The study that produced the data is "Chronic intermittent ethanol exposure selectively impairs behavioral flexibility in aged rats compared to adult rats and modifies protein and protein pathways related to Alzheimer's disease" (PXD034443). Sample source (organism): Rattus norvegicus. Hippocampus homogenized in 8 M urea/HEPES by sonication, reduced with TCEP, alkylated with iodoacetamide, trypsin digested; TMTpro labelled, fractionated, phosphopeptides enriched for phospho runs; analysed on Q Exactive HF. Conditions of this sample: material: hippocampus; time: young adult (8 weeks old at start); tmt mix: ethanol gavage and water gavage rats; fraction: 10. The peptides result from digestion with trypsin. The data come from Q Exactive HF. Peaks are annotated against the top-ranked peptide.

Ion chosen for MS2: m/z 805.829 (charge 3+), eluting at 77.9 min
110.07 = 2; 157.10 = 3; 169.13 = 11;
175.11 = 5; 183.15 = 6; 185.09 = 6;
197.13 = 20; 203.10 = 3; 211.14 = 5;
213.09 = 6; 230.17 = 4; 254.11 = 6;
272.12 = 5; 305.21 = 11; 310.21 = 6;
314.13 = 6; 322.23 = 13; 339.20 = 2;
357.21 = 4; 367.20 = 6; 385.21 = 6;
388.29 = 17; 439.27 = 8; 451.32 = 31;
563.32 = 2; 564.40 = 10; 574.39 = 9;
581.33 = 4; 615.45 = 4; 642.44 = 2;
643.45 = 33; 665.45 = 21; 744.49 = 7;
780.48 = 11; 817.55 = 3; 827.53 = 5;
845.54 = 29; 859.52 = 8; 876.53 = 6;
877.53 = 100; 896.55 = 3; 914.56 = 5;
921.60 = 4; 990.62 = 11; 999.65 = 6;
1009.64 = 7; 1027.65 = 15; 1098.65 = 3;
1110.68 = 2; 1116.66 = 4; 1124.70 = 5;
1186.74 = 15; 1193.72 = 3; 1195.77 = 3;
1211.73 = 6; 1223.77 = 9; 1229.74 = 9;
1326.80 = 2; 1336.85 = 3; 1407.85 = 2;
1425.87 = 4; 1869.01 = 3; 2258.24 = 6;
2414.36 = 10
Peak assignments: 451.32 y1 | 564.40 y2 | 665.45 y3 | 780.48 y4 | 877.53 y5 | 439.27 y5++ | 990.62 y6 | 1186.74 y8 | 203.10 b2 | 845.54 b5 | 1116.66 b8 | 1229.74 b9 | 1326.80 b10 | 1425.87 b11 | 859.52 y5-H2O | 185.09 b2-H2O | 827.53 b5-H2O | 1098.65 b8-H2O | 1211.73 b9-H2O | 1407.85 b11-H2O | 175.11 a2 | 817.55 a5 | 169.13 int PV-CO | 183.15 int PL-CO | 197.13 int PV | 211.14 int PL | 213.09 int PD | 254.11 int PSS-H2O | 272.12 int PSS | 310.21 int LPV | 314.13 int PDT | 385.21 int PSSL | 581.33 int PSSLPV | 643.45 int PLK(tmtpro) | 744.49 int TPLK(tmtpro) | 914.56 int PLK(tmtpro)PSS | 305.21 whole tag
Sequence: TTPLK(tmtpro)PSSLPVIPDTIK(tmtpro) (very strong)
Modified residues: a TMTpro tag on K5 and a TMTpro tag on K17; Elemental formula: C99[13C]14H193N21[15N]4O31; Intensity explained: 74%; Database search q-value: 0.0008; Measured neutral mass: 2414.465 Da; Order not shown by the fragments: P3-K5, P6-S8